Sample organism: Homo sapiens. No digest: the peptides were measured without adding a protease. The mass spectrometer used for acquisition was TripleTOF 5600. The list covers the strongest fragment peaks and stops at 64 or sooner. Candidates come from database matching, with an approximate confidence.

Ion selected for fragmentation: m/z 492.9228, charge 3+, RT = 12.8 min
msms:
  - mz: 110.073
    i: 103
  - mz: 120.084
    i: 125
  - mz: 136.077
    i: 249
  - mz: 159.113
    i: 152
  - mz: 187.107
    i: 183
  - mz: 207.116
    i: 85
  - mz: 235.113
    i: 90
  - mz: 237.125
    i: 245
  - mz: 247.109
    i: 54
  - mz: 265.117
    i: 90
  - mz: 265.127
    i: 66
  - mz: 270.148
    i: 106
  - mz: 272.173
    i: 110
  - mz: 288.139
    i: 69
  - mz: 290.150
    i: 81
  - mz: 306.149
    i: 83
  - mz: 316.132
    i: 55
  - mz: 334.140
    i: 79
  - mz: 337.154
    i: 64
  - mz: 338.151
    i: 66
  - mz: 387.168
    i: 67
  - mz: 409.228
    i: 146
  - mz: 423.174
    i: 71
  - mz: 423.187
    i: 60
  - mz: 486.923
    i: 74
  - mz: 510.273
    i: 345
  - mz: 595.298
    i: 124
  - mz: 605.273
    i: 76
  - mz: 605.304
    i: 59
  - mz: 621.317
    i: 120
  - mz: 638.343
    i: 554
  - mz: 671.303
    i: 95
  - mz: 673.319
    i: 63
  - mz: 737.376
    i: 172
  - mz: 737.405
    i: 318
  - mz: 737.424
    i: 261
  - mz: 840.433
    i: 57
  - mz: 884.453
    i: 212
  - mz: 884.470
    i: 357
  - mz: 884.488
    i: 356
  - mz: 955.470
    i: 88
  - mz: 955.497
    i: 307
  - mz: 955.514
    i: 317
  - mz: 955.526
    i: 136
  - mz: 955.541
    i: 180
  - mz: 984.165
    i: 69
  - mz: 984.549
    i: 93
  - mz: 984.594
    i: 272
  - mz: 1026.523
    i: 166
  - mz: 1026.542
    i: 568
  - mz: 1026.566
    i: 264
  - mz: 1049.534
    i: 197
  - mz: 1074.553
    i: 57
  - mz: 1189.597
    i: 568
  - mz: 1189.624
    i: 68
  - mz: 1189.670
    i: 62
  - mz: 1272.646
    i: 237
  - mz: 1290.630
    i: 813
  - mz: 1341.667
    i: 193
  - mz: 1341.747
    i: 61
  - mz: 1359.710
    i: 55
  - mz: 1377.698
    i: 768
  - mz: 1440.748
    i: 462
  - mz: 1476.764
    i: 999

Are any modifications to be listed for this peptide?
No, none.

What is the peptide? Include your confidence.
{"VSTYAAFVQTHRP": "99%"}

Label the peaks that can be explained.
110.073 (H immonium) | 136.077 (Y immonium) | 159.113 (a2) | 187.107 (b2) | 237.125 (TY-CO internal) | 247.109 (TY-H2O internal) | 265.117 (TY internal) | 270.148 (b3-H2O) | 272.173 (y2) | 290.150 (AAF internal) | 306.149 (YAA internal) | 409.228 (y3) | 423.187 (STYA internal) | 486.923 (p-H2O+++) | 510.273 (y4) | 595.298 (y10++) | 621.317 (y5-NH3) | 638.343 (y5) | 737.405 (y6) | 884.470 (y7) | 955.514 (y8) | 1026.542 (y9) | 1189.624 (y10) | 1272.646 (y11-H2O) | 1290.630 (y11) | 1359.710 (y12-H2O) | 1377.698 (y12) | 1476.764 (p)